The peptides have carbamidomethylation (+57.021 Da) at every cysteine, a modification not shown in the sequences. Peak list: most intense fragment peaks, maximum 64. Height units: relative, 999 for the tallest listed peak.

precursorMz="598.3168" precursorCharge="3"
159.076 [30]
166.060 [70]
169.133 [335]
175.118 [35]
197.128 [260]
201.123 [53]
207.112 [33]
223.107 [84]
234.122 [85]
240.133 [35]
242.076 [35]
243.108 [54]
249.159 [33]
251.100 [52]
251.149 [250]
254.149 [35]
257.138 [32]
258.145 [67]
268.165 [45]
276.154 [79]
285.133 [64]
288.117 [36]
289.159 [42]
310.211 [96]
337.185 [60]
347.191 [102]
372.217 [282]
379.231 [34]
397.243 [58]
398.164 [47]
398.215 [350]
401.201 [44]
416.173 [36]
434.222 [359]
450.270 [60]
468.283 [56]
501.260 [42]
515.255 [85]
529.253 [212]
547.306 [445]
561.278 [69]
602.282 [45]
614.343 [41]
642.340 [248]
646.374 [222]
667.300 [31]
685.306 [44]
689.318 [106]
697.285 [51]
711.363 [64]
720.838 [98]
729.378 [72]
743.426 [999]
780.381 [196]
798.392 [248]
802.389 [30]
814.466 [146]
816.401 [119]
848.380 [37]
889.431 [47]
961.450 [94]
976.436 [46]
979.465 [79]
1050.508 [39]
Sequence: IHFMLSSYAPVISAEK
Match probability: 99%
PTMs: none
Molecular formula: C83H129N19O23S
Calculated mass: 1791.9229 Da
Matched intensity: 78%
Cleavages seen: 13 of 15
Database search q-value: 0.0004
Order not shown by the fragments: I1-H2, E15-K16
Ion assignments: [(743.426, "y7"), (547.306, "y5"), (434.222, "y4"), (398.215, "b3"), (169.133, "int. PV-CO"), (372.217, "y7++"), (197.128, "int. PV"), (251.149, "b2"), (642.340, "b5"), (798.392, "b7-H2O"), (646.374, "y6"), (529.253, "b4"), (814.466, "y8"), (816.401, "b7"), (347.191, "y3"), (310.211, "int. PVI"), (961.450, "b8-H2O"), (223.107, "int. SY-CO"), (276.154, "y2"), (979.465, "b8"), (729.378, "b6"), (258.145, "y2-H2O"), (285.133, "int. HF"), (711.363, "b6-H2O"), (397.243, "int. PVIS"), (201.123, "int. LS"), (251.100, "int. SY"), (268.165, "int. APV"), (401.201, "int. ISAE"), (501.260, "a4"), (614.343, "a5"), (1050.508, "b9"), (416.173, "int. HFM"), (288.117, "int. SAE"), (257.138, "int. HF-CO"), (159.076, "int. SA")]

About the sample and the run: The peptides come from proteins digested with trypsin. Mass spectrometer used: Q Exactive.